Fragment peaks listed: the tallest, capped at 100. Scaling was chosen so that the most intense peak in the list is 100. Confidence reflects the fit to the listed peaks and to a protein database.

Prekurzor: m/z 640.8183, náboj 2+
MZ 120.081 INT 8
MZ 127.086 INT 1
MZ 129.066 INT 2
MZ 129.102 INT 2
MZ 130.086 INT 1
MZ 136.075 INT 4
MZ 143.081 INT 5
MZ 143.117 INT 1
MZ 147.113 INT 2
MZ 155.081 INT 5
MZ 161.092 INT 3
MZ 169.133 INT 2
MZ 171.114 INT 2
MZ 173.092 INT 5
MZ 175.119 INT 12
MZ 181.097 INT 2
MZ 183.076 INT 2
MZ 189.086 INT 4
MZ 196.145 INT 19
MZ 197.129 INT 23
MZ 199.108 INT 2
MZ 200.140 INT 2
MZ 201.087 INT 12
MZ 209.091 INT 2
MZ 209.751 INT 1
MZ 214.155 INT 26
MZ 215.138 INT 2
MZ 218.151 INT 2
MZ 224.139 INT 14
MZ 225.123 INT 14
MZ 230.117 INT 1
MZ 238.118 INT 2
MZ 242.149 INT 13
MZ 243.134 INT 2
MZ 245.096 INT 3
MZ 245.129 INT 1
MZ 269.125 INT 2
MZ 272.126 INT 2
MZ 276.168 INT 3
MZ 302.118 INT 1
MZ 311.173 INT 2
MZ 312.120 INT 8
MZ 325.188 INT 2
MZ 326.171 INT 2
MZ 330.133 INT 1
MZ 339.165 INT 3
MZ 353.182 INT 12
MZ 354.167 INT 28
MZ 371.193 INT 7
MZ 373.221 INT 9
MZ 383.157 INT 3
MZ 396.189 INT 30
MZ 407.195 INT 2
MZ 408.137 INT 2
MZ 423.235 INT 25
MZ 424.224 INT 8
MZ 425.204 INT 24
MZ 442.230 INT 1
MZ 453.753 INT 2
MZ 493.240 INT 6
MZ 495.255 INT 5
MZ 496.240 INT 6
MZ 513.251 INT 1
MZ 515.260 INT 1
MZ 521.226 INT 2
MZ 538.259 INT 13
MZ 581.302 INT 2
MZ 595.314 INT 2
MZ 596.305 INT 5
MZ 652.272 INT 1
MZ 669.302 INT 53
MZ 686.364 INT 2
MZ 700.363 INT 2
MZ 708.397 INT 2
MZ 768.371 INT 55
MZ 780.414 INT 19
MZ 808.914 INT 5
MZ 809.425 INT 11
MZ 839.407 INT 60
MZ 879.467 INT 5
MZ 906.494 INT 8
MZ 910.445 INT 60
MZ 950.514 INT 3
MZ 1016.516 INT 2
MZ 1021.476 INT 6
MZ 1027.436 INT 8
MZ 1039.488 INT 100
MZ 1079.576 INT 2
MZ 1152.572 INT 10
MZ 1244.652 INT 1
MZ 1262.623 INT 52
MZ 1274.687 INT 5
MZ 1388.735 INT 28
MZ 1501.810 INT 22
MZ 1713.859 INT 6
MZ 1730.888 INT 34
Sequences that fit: {"QLEAAVMDFTR": "99%"}
Modifications: none
Formula: C55H89N15O18S
Protein match: Ribonuclease P/MRP protein subunit POP5 (LOC113491753, A0A7E5V8U4)
Location: 135-145
Neutral mass: 1279.622 Da
Assigned peaks: 120.081: immonium F, 143.081: int(AA), 143.117: int(AV-28), 171.114: int(AV), 173.092: int(EA-28), 175.119: y1, 183.076: int(EA-18), 201.087: int(EA), 214.155: a2, 215.138: int(LE-28), 224.139: b2-18, 225.123: b2-17, 242.149: b2, 243.134: int(LE), 272.126: int(EAA), 276.168: y2, 353.182: b3-18, 354.167: b3-17, 371.193: b3, 423.235: y3, 424.224: b4-18, 425.204: b4-17, 442.230: b4, 495.255: b5-18, 496.240: b5-17, 538.259: y4, 595.314: b6-17, 652.272: y5-17, 669.302: y5, 768.371: y6, 839.407: y7, 910.445: y8, 1021.476: y9-18, 1039.488: y9, 1152.572: y10

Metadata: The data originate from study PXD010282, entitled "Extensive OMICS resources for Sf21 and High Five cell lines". Organisms in this study: Spodoptera frugiperda and Trichoplusia ni. Experimental condition: strain: High Five; material: cells; extract: tryptic peptides, high pH reversed-phase prefractionated; method: MaxQuant Andromeda peak list, HCD FTMS. Protease for the digest: trypsin. Note that fragments of known charge are reported as if singly charged.